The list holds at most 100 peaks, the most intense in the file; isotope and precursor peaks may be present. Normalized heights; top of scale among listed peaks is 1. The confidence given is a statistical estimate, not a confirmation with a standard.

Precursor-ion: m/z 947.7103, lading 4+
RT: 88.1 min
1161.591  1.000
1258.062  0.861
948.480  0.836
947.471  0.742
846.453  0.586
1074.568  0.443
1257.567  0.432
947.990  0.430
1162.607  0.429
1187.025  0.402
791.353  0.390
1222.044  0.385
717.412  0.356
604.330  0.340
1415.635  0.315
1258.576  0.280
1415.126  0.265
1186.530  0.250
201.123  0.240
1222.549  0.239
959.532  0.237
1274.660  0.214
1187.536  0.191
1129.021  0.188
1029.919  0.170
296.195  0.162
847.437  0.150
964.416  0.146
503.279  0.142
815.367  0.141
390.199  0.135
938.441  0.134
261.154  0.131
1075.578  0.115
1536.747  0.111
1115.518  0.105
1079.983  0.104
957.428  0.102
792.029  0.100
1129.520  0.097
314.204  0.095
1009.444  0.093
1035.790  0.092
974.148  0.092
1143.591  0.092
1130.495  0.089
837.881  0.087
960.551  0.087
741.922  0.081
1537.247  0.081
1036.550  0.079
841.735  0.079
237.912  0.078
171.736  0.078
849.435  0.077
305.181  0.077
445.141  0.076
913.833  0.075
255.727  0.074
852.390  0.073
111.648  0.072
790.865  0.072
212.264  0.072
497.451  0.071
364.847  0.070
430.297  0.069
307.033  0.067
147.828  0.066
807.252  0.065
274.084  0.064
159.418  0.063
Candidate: LSIMTSENHLN[+0.9840]NSDKEVDEVDAALSDLEITLEGGK
Match confidence: very low
Lower-ranked matches: LSIMTSENHLNN[+0.9840]SDKEVDEVDAALSDLEITLEGGK, very low; LSIMTSEN[+0.9840]HLNNSDKEVDEVDAALSDLEITLEGGK, very low
Taxon: Homo sapiens
Precursor neutral mass: 3786.812 Da
Explained peaks (first sequence):
- 1161.59: y11
- 1258.06: b23^2 13C
- 846.45: y8
- 1074.57: y10
- 1257.57: b23^2
- 1187.03: b21^2 13C
- 791.35: b21^3
- 1222.04: b22^2
- 717.41: y7
- 604.33: y6
- 1415.64: b26^2 13C
- 1415.13: b26^2
- 1186.53: b21^2
- 201.12: b2
- 1222.55: b22^2 13C
- 959.53: y9
- 1274.66: y12
- 1187.54: b21^2 13C2
- 1129.02: b20^2
- 296.20: b3-H2O
- 503.28: y5
- 390.20: y4
- 261.15: y3
- 1075.58: y10 13C
- 957.43: b17^2
- 1129.52: b20^2 13C
- 314.20: b3
- 1143.59: y11-H2O

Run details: organism=Homo sapiens. Enzyme used for proteolysis: trypsin. The fragmentation method was HCD.